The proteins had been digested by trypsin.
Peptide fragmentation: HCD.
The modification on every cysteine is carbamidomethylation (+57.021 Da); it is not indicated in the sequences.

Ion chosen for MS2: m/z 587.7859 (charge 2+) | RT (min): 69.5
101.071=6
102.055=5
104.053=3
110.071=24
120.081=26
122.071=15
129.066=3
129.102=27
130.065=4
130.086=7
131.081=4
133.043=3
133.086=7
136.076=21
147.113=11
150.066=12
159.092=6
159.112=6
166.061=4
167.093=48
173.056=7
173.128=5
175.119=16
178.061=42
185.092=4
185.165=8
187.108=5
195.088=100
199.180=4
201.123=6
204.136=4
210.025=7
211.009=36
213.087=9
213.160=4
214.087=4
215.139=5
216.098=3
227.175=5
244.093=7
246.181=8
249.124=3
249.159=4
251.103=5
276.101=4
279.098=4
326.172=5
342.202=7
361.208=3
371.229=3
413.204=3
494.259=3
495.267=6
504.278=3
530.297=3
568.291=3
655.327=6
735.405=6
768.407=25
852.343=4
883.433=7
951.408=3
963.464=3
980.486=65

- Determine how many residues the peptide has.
  A total of 10 residues.

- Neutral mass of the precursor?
  The calculation (m/z − 1.00728) × 2 returns 1173.557 Da.

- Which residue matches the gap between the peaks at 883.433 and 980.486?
  Observed difference: 97.053. Matching residue: proline (P). Residue mass: 97.053.

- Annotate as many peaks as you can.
  175.119 is y1 +R, 568.291 is y4 +VMY, 655.327 is y5 +S, 768.407 is y6 +L, 883.433 is y7 +D, 980.486 is y8 +P, 195.088 is b2 +GH, 963.464 is y8-17, 167.093 is a2, 159.112 is internal SV-28, 173.128 is internal LS-28, 185.092 is internal PD-28, 187.108 is internal SV, 201.123 is internal LS, 213.087 is internal PD, 326.172 is internal PDL, 413.204 is internal PDLS, 104.053 is immonium M, 110.071 is immonium H, 136.076 is immonium Y

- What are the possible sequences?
  GHPDLSVMYR
Conf.: 99%

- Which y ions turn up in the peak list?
  y1, y4, y5, y6, y7 and y8.

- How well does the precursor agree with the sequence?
  theoretical_mz=587.7873; error=-2.4 ppm.